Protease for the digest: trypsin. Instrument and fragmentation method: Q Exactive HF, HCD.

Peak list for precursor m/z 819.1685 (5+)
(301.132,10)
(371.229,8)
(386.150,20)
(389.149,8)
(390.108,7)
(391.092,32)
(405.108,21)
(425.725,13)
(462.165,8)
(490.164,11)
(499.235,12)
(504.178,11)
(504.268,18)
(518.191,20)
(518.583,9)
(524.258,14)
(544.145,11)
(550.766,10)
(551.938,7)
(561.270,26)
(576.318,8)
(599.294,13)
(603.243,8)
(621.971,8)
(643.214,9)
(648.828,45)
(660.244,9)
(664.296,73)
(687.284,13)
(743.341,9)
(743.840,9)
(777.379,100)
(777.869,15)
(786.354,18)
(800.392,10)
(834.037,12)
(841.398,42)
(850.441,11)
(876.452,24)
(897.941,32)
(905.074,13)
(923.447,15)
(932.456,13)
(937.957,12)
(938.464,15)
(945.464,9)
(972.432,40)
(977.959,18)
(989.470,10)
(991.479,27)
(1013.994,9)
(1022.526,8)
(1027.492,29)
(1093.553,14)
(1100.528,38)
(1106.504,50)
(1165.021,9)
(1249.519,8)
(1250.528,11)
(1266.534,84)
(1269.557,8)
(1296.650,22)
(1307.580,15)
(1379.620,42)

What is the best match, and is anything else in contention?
{"YHDRDVWKPVPC(cam)QIC(cam)VC(cam)DNGNVLC(cam)DDVIC(cam)DEIK": "99%"}

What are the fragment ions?
301.132 is b2, 371.229 is y3-H2O, 386.150 is int(PC(cam)Q), 389.149 is int(LC(cam)D), 390.108 is int(C(cam)DN), 391.092 is int(C(cam)DD), 405.108 is int(C(cam)DE), 490.164 is int(C(cam)DDV), 499.235 is int(PC(cam)QI), 504.178 is int(LC(cam)DD), 504.268 is y4, 518.191 is int(IC(cam)DE), 518.583 is b12 3+, 550.766 is b8 2+, 561.270 is b13 3+, 599.294 is b9 2+, 648.828 is b10 2+, 664.296 is y5, 687.284 is b5, 777.379 is y6, 786.354 is b6, 834.037 is b20 3+, 841.398 is b13 2+, 876.452 is y7, 897.941 is b14 2+, 905.074 is b22 3+, 972.432 is b7, 977.959 is b15 2+, 991.479 is y8, 1027.492 is b16 2+, 1100.528 is b8, 1106.504 is y9, 1165.021 is b18 2+, 1249.519 is y10-NH3, 1250.528 is y10-NH3 isotope, 1266.534 is y10, 1296.650 is b10, 1307.580 is b21 2+, 1379.620 is y11